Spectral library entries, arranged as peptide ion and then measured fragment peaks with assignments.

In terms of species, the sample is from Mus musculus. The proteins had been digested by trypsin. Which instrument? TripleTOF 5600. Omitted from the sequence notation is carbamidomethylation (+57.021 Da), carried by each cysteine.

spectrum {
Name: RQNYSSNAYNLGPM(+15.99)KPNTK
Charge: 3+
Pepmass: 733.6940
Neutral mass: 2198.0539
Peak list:
129.103 277 y1-H2O+
136.076 760 imm(Y)
147.114 175 y1+
167.078 139
200.138 218
212.102 280
230.153 175 y2-H2O+
233.090 139
245.094 278
248.164 209 y2+
259.131 139
268.131 139
286.163 150
302.115 149 int(GPM(+15.99))
309.185 139
313.154 244
360.149 174 int(SSNA)
362.202 175 y3+
399.211 418 b3+
430.199 245
441.252 174 y4-H2O+
442.227 252 y4-NH3+
459.262 999 y4+
459.283 345
461.203 139
520.214 114
534.277 349
562.261 277
569.338 228 y5-H2O+
577.341 159
586.262 114
587.335 253
632.294 115
649.310 384 b5+
652.282 114
661.290 115
670.390 150 y6-CH4SO+
701.307 138
708.343 193
718.323 218 b6-H2O+
736.319 279
736.370 209
767.437 418 y7-CH4SO+
805.356 209
822.385 209 a7+
824.454 471
831.459 210
832.372 244 b7-H2O+
850.347 279
850.380 864 b7+
850.412 556
886.404 184
888.453 453 y8+
893.407 828
893.446 797
921.367 209
921.407 828 b8+
921.449 174
922.429 219
1034.564 141
1039.459 184
1051.573 254
1056.458 279
1056.505 253
1057.480 184
1067.484 149
1084.467 276 b9+
1084.498 209
1115.623 114
1127.506 115
1153.524 139
1170.490 209
1170.533 174 a10+
1181.481 279 b10-NH3+
1198.522 728 b10+
1199.492 174
1283.649 114
1285.525 114
1311.661 70
1351.605 114 b12-NH3+
1357.635 70
1368.603 174 b12+
1368.684 140
1465.733 222
}
How sure: firm

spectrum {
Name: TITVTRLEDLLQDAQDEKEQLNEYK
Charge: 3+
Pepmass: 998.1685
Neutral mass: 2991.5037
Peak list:
101.072 421 imm(Q)
110.071 470
129.101 443 y1-H2O+
130.087 249 y1-NH3+
136.076 421 imm(Y)
147.112 249 y1+
175.121 249
187.143 706 a2+
215.139 296 b2+
225.126 298
229.121 249
234.124 223
240.135 271
242.149 273
249.112 224
251.151 757
258.108 275
259.096 224
310.174 446 y2+
315.130 323 int(QDA)
316.191 225 b3+
347.173 200
348.172 199
358.160 258 int(LED)
366.181 256
369.158 274
371.185 248
386.194 199
390.171 200
395.162 254
439.222 188 y3+
442.198 206
443.229 188
464.252 206
495.240 188
497.241 295
523.181 199
525.199 150
541.287 188
553.268 447 y4+
595.247 305
597.274 156
624.265 472
640.274 156
644.386 198
644.414 619
666.333 256 y5+
672.409 181 b6+
697.351 181
702.315 174
719.336 174
744.344 175
760.426 206
763.380 150
807.390 181
815.418 346
815.458 223
839.462 213
856.473 320
856.500 865
856.538 198
857.453 156
858.475 174
863.445 163
886.530 224
891.460 199
914.507 280
917.419 249 y15-NH3++
919.417 163
923.420 198
923.461 274 y7+
926.409 224
928.511 356
944.404 188
957.583 189
985.521 181
994.464 199
995.448 156
1029.517 646
1029.538 851
1029.567 999 b9+
1029.605 298
1047.458 157
1051.551 223 y8+
1071.611 198
1072.634 251
1084.558 174
1140.505 156
1142.633 568 b10+
1142.667 504
1169.669 156
1170.688 448
1180.583 223 y9+
1227.711 224
1255.717 298 b11+
1284.674 454
1355.757 250
1498.791 371 b13+
1498.840 174
1499.822 206
}
How sure: firm

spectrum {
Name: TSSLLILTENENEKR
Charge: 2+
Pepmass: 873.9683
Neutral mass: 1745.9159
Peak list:
129.101 144
157.112 124
173.130 161
175.120 163 y1+
227.175 234
240.098 254
242.150 135
258.110 770 b3-H2O+
270.145 127 int(SSL-H2O)
275.081 127
276.125 244
288.156 189 int(SSL)
298.155 124
303.216 279 y2+
314.216 127
327.162 189
343.197 220
371.191 643 b4-H2O+
372.164 140
389.196 223 b4+
389.215 293
401.242 167 int(SSLL)
439.262 133
448.251 166
456.280 206
466.251 145
466.276 330
474.291 203 a5+
484.272 534 b5-H2O+
502.284 510 b5+
527.259 112
546.294 327 y4+
570.348 124
579.352 124
587.379 104 a6+
597.356 223 b6-H2O+
612.248 254
612.270 285
615.381 166 b6+
686.347 101
696.373 158
697.372 189
705.333 231
711.319 278
772.350 132 y6-NH3+
789.388 570 y6+
806.381 93
818.386 101
858.406 254
859.393 298
893.462 93
918.406 350
926.501 163
959.431 470
959.475 220
1002.438 132 y8-NH3+
1019.418 226
1019.451 356
1019.475 674 y8+
1019.536 161
1033.483 158
1033.573 124
1070.458 332
1088.492 290
1114.521 194
1114.574 124
1132.498 200
1132.543 770
1132.570 999 y9+
1132.599 322
1245.639 996 y10+
1245.688 383
1247.523 386
1340.714 124 y11-H2O+
1358.687 332
1358.717 544 y11+
1358.754 254
}
How sure: firm